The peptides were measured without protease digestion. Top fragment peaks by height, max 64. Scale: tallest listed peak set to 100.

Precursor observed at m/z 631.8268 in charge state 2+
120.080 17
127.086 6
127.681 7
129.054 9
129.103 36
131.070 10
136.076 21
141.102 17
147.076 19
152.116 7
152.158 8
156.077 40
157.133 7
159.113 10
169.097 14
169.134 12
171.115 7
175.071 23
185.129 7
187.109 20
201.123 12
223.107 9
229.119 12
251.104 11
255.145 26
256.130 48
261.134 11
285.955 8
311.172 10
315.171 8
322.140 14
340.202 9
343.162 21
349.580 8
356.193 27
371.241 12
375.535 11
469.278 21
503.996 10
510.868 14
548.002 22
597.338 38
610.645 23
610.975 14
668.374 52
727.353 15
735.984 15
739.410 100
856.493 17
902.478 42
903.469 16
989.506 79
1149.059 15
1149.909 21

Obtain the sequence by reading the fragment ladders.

The 2+ precursor ion, m/z 631.8268, has neutral mass 1261.639 Da.

From a start of water plus a proton (19.018), the y ions read from the C-terminal end:
y1 156.077: +137.059 = H
y2 255.145: +99.068 = V
y3 356.193: +101.048 = T
y4 469.278: +113.085 = L/I
y? 597.338: +128.060 = a gap consistent with Q, or A + G
y? 668.374: +71.036 = A
y? 739.410: +71.036 = A
y? 902.478: +163.068 = Y
y? 989.506: +87.028 = S
Gap between the last y ion and the whole peptide (MH+): 273.14 = a stretch of undetermined residues

Sequence with mass gaps: <273.14>SYAA<128.060>LTVH. L stands for leucine or isoleucine, which have the same mass.

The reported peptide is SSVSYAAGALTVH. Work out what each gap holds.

- SSV: calculated 273.132, observed 273.14
- GA: calculated 128.059, observed 128.060
The whole peptide comes to 1261.630 Da, against 1261.639 measured.

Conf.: very high
Fragment matches:
739.410 y8
989.506 y10
668.374 y7
256.130 b3-H2O
902.478 y9
156.077 y1
597.338 y6
356.193 y3
255.145 y2
175.071 b2
136.076 immonium Y
343.162 b4-H2O
469.278 y4
187.109 SV internal
147.076 a2
322.140 SYA internal
169.097 SV-H2O internal
201.123 TV internal
251.104 SY internal
159.113 SV-CO internal
223.107 SY-CO internal
185.129 AL internal
157.133 AL-CO internal